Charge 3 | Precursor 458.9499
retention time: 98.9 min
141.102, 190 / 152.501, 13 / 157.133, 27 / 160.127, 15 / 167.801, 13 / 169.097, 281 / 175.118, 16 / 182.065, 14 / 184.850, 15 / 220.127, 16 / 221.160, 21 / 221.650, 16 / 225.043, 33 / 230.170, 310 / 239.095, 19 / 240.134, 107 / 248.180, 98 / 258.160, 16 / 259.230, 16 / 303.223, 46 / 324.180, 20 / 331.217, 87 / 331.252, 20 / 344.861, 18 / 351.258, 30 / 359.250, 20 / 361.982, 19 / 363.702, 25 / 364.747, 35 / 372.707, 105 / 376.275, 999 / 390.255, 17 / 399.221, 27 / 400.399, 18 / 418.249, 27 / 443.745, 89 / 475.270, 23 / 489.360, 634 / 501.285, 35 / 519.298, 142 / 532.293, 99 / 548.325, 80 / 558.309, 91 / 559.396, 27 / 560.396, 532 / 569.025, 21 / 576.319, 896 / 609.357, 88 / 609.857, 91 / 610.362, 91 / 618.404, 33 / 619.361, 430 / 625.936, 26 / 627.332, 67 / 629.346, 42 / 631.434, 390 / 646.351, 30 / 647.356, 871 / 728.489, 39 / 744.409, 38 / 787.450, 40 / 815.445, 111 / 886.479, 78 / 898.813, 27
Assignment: (+229.16)-TSTGAPAAIK(+229.16) (near certain, 99%)
Chemical formula: C55[13C]8H109N13[15N]2O18
Monoisotopic mass: 1373.8284 Da
Mass error: -0.4 ppm
Explained intensity: 83%
Bond coverage: 9 of 9
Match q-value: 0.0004
From protein: Macrophage-capping protein (CAPG, P40121)
Taxon: Homo sapiens
Ion assignments: y(1) = 376.28, y(2) = 489.36, y(3) = 560.40, y(4) = 631.43, y(5) = 728.49, y(5)++ = 364.75, b(1) = 331.22, b(2) = 418.25, b(3) = 519.30, b(4) = 576.32, b(5) = 647.36, b(6) = 744.41, b(7) = 815.45, b(8) = 886.48, y(1)-NH3 = 359.25, b(3)-H2O = 501.29, b(4)-H2O = 558.31, b(5)-H2O = 629.35, a(1) = 303.22, a(2) = 390.26, a(4) = 548.33, a(5) = 619.36, a(7) = 787.45, int AP-CO = 141.10, int AP = 169.10, int APA = 240.13, intact tag = 230.17

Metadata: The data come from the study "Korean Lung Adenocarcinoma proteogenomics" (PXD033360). The material is from Homo sapiens. Sample details: material: lung tissue; clinical group: never-smoker lung adenocarcinoma without EGFR or ALK alteration; extract: tryptic peptides, high-pH reversed-phase fraction, global proteome; fraction: 2. The peptides result from digestion with trypsin. Setup: Q Exactive, HCD.